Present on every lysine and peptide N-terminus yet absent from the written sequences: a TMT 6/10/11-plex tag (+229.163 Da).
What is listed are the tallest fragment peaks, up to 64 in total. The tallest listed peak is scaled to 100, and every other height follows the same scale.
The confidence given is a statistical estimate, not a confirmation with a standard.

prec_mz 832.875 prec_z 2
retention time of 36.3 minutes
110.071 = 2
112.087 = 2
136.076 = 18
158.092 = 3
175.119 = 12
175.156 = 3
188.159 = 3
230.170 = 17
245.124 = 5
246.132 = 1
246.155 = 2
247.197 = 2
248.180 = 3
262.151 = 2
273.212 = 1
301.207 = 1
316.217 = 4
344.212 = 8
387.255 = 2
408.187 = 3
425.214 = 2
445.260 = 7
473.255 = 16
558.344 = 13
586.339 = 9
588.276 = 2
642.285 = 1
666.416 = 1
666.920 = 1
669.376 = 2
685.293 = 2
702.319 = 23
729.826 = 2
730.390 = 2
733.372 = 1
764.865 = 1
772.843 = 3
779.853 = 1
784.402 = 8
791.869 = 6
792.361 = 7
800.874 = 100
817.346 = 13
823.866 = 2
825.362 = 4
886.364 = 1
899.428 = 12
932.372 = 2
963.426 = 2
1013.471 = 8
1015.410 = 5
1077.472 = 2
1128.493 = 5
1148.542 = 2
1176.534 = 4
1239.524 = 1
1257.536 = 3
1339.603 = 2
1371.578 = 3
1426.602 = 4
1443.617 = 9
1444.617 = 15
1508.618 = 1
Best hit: NEIM[Oxidation]DDNYYSR
Conf.: 0.99
Mods: oxidation on M4 | Elemental formula: C67[13C]4H106N17[15N]O26S | Monoisotopic mass: 1663.7351 Da | Bonds covered: 10 of 10 | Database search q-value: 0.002 | Source protein: Plasmodium RESA N-terminal domain-containing protein (PF3D7_0831400, C0H4Z7) | Location: 139-149 | Organism: Plasmodium falciparum | Neutral mass: 1663.735 Da
Annotated peaks:
110.071 = 2 "?"
112.087 = 2 "immonium R-NH3"
136.076 = 18 "immonium Y"
158.092 = 3 "y1-NH3"
175.119 = 12 "y1"
175.156 = 3 "?"
188.159 = 3 "?"
230.170 = 17 "cleaved tag"
245.124 = 5 "y2-NH3"
246.132 = 1 "?"
246.155 = 2 "?"
247.197 = 2 "?"
248.180 = 3 "?"
262.151 = 2 "y2"
273.212 = 1 "?"
301.207 = 1 "?"
316.217 = 4 "a1"
344.212 = 8 "b1"
387.255 = 2 "?"
408.187 = 3 "y3-NH3"
425.214 = 2 "y3"
445.260 = 7 "a2"
473.255 = 16 "b2"
558.344 = 13 "a3"
586.339 = 9 "b3"
588.276 = 2 "y4"
642.285 = 1 "?"
666.416 = 1 "?"
666.920 = 1 "?"
669.376 = 2 "b4-CH4SO"
685.293 = 2 "y5-NH3"
702.319 = 23 "y5"
729.826 = 2 "?"
730.390 = 2 "?"
733.372 = 1 "b4"
764.865 = 1 "?"
772.843 = 3 "?"
779.853 = 1 "?"
784.402 = 8 "b5-CH4SO"
791.869 = 6 "?"
792.361 = 7 "?"
800.874 = 100 "prec-CH4SO 2+"
817.346 = 13 "y6"
823.866 = 2 "prec-H2O 2+"
825.362 = 4 "?"
886.364 = 1 "?"
899.428 = 12 "b6-CH4SO"
932.372 = 2 "y7"
963.426 = 2 "b6"
1013.471 = 8 "b7-CH4SO"
1015.410 = 5 "y8-CH4SO"
1077.472 = 2 "b7"
1128.493 = 5 "y9-CH4SO"
1148.542 = 2 "?"
1176.534 = 4 "b8-CH4SO"
1239.524 = 1 "?"
1257.536 = 3 "y10-CH4SO"
1339.603 = 2 "b9-CH4SO"
1371.578 = 3 "?"
1426.602 = 4 "?"
1443.617 = 9 "?"
1444.617 = 15 "?"
1508.618 = 1 "?"

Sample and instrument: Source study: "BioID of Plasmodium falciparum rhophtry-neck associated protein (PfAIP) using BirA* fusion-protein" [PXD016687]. This sample is of Plasmodium falciparum origin. Experimental condition: material: schizont-infected erythrocytes; genotype: PfAIP-2xFKBP-GFP with mCherry-FRB-BirA* ligase; extract: streptavidin enrichment of biotinylated proteins; method: TMT labelling, nanoLC-MS/MS Q Exactive Plus, positive DDA; mixed samples: rapalog-treated and untreated. Proteolysis was carried out with trypsin.